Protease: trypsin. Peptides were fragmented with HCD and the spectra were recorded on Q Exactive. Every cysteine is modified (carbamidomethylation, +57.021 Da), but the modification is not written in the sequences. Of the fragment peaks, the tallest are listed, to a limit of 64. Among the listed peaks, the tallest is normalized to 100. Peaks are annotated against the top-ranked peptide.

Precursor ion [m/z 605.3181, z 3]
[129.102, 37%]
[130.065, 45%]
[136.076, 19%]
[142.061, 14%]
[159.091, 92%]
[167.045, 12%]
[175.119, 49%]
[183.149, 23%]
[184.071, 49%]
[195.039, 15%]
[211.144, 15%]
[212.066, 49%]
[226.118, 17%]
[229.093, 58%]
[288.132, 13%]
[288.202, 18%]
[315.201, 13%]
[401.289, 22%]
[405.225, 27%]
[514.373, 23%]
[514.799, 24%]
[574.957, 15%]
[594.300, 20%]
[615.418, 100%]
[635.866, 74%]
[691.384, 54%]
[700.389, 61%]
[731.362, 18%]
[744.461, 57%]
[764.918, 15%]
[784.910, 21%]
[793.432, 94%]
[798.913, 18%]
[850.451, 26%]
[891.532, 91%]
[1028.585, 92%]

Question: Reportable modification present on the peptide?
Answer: Yes, modified as follows: a diglycine remnant of ubiquitin on K5.

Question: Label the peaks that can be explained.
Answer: {"y1": 175.119, "y2": 288.202, "y3": 401.289, "y4": 514.373, "y5": 615.418, "y6": 744.461, "y7": 891.532, "y8": 1028.585, "y8++": 514.799, "y9++": 635.866, "y10++": 700.389, "y11++": 793.432, "y12++": 850.451, "b2": 229.093, "y10-H2O++": 691.384, "y11-NH3++": 784.910, "b2-NH3": 212.066, "immonium W": 159.091}

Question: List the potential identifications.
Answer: NNWEK[+114.0429]HFETLLLR
Confidence: 0.99

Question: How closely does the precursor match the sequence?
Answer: The computed m/z is 605.3163; the error is therefore +2.9 ppm.

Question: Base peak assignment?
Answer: At m/z 615.418 the ion is y5, which denotes the last 5 residues (TLLLR), charge 1+.

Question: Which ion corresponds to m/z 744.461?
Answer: For m/z 744.461, the assignment is y6: the last 6 residues (ETLLLR), charge 1+.

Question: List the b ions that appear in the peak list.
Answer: b2.